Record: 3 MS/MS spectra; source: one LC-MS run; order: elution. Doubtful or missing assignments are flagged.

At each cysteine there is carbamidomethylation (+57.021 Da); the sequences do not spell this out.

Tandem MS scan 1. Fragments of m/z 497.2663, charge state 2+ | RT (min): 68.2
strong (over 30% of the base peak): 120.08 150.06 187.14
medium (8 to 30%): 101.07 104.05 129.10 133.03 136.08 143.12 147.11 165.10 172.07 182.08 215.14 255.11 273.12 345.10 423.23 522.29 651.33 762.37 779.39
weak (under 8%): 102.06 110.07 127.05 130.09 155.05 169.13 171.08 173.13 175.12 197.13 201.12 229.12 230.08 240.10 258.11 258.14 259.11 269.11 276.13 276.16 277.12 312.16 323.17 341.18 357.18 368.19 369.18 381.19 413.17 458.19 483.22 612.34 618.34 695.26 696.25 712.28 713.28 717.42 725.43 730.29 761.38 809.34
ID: TLQEVFEK
Reliability: 99%
Precursor error: +0.2 ppm; Intensity explained: 46%; Bonds covered: 6 of 7; Observed mass: 992.518 Da; Order not shown by the fragments: T1-L2
Ions assigned: 101.07 is Q immonium; 102.06 is E immonium; 120.08 is F immonium; 129.10 is y1-H2O; 130.09 is y1-NH3; 147.11 is y1; 187.14 is a2; 197.13 is b2-H2O; 215.14 is b2; 258.14 is y2-H2O; 276.16 is y2; 357.18 is int. QEV; 381.19 is y6-H2O²⁺; 423.23 is y3; 522.29 is y4; 651.33 is y5; 761.38 is y6-H2O; 762.37 is y6-NH3; 779.39 is y6

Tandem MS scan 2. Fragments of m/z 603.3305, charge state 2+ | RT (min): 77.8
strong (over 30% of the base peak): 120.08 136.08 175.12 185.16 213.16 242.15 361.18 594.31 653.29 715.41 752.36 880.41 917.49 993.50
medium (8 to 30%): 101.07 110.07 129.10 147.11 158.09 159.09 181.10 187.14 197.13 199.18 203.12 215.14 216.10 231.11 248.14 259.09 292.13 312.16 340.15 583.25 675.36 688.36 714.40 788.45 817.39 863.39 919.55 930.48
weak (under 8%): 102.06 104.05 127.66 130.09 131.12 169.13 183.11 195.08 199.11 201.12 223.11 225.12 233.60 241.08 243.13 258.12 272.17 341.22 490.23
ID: VLIQVYEGER
Reliability: 99%
Precursor error: +1.0 ppm; Intensity explained: 53%; Bonds covered: 7 of 9; Observed mass: 1204.646 Da; Order not shown by the fragments: V1-L2, G8-E9
Ions assigned: 101.07 is Q immonium; 102.06 is E immonium; 136.08 is Y immonium; 158.09 is y1-NH3; 175.12 is y1; 185.16 is a2; 213.16 is b2; 242.15 is int. IQ; 341.22 is int. IQV; 361.18 is y3; 490.23 is y4; 653.29 is y5; 752.36 is y6; 863.39 is y7-NH3; 880.41 is y7; 993.50 is y8

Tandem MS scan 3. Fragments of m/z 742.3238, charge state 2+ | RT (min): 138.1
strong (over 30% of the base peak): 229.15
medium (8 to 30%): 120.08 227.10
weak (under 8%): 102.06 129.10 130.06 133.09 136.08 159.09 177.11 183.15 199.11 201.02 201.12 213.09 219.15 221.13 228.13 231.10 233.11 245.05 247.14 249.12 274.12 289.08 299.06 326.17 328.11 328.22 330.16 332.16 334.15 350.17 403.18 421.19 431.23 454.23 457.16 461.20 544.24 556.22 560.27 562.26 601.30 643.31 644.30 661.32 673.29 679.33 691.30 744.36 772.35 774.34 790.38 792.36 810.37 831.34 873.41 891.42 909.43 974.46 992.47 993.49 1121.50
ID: DDPEVQFSWFVD
Reliability: 70%
Competing matches: none of these 30%
Observed mass: 1482.633 Da
Ions assigned: 102.06 is E immonium; 120.08 is F immonium; 159.09 is W immonium; 233.11 is y2; 328.11 is b3; 457.16 is b4; 556.22 is b5

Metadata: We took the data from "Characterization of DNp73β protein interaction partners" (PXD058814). The sample comes from Homo sapiens. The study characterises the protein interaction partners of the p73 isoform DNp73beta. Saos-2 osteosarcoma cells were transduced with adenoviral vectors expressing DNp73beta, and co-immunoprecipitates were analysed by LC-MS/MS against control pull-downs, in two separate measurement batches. Protease for the digest: trypsin. Run on Q Exactive HF, fragmented with HCD.